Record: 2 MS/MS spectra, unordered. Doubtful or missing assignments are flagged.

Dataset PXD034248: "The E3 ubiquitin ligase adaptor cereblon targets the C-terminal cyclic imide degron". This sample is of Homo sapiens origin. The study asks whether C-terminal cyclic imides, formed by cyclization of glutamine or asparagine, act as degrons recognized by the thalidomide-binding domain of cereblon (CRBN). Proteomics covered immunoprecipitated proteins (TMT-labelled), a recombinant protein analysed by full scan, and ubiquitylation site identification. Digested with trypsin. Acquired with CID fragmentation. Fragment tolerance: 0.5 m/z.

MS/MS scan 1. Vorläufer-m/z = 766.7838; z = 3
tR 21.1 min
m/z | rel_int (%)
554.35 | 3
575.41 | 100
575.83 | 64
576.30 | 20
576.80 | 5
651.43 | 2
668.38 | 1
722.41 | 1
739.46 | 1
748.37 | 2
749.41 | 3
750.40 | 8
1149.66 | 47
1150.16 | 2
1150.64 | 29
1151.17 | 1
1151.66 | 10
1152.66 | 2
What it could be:
1. AFLRSSTSEGLLLKIDPLLPK: tentative
Fragment ions: 1149.66 is b11 or y10

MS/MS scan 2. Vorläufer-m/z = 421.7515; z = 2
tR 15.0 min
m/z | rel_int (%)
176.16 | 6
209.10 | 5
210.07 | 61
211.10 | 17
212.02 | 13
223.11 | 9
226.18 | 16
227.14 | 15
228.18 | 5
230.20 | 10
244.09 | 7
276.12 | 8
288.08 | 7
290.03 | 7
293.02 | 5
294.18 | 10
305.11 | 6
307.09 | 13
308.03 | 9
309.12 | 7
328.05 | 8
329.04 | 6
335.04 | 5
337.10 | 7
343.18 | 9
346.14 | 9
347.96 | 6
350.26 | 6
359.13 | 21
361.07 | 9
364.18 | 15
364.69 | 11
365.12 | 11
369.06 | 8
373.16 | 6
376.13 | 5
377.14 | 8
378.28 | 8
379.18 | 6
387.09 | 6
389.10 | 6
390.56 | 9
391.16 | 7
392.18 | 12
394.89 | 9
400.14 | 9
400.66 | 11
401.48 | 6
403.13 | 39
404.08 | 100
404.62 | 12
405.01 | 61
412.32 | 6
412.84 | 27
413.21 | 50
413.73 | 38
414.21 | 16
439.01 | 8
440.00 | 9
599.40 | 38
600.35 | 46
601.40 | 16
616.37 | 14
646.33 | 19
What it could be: no confident match